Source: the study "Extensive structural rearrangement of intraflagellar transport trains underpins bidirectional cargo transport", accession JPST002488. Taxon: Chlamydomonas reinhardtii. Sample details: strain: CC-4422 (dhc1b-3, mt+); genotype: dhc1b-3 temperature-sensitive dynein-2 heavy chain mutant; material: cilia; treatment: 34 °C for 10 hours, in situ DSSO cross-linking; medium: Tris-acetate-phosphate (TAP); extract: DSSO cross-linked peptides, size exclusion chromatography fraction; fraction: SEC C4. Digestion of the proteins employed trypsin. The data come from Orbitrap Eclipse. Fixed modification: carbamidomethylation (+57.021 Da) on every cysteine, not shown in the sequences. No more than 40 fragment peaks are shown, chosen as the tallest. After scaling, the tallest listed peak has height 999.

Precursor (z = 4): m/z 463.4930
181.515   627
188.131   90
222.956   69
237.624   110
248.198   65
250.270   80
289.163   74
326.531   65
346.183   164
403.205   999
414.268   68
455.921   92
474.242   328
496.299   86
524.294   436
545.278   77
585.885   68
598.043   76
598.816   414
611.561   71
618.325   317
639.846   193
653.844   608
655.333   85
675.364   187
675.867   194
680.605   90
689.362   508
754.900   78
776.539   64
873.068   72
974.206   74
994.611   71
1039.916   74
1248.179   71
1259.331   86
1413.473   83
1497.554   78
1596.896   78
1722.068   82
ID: RPAAGAMGAGRPAAAAAGGGGR 0.90
Mods: none
Calculated mass: 1849.9442 Da
Backbone bonds with an ion: 8 of 21
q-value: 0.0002
Organism: Chlamydomonas reinhardtii
Neutral mass: 1849.943 Da
Residues the ladder does not order: R1-A6, G8-A14, G20-R22
Fragment matches: 237.62 y(6) 2+; 289.16 y(3); 346.18 y(4); 403.21 y(5); 474.24 y(6); 496.30 a(6); 524.29 b(6); 545.28 y(7); 598.82 y(15) 2+; 618.33 b(14) 2+; 653.84 b(15) 2+; 655.33 b(7); 689.36 b(16) 2+